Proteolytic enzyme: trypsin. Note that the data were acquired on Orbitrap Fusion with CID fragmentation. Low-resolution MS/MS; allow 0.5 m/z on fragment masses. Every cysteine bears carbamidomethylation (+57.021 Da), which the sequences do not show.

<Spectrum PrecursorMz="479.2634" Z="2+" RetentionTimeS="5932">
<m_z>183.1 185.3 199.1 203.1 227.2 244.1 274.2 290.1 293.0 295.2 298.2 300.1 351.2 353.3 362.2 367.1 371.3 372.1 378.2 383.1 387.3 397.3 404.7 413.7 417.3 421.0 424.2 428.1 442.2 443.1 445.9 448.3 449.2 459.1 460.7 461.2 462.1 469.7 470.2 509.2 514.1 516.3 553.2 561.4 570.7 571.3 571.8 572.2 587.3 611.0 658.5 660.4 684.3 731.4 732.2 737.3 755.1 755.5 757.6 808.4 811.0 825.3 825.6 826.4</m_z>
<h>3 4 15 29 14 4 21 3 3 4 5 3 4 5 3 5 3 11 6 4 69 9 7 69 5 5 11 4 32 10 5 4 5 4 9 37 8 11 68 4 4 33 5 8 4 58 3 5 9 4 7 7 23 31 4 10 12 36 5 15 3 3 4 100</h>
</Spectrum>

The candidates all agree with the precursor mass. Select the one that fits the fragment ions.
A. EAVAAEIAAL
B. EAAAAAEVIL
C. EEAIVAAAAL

Select A (EAVAAEIAAL). Matched fragment ions of the b and y series: 14 for A, 3 for B and 6 for C.

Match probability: 99%
Marked peaks: 826.4 [b9+]; 387.3 [y4+]; 470.2 [prec-H2O++]; 571.3 [b6+]; 755.5 [b8+]; 516.3 [y5+]; 442.2 [b5+]; 203.1 [y2+]; 684.3 [b7+]; 274.2 [y3+]; 808.4 [b9-H2O+]; 424.2 [b5-H2O+]; 443.1 [b5+ M+1]; 587.3 [y6+]; 658.5 [y7+]; 553.2 [b6-H2O+]; 371.3 [b4+]; 300.1 [b3+]; 183.1 [b2-H2O+]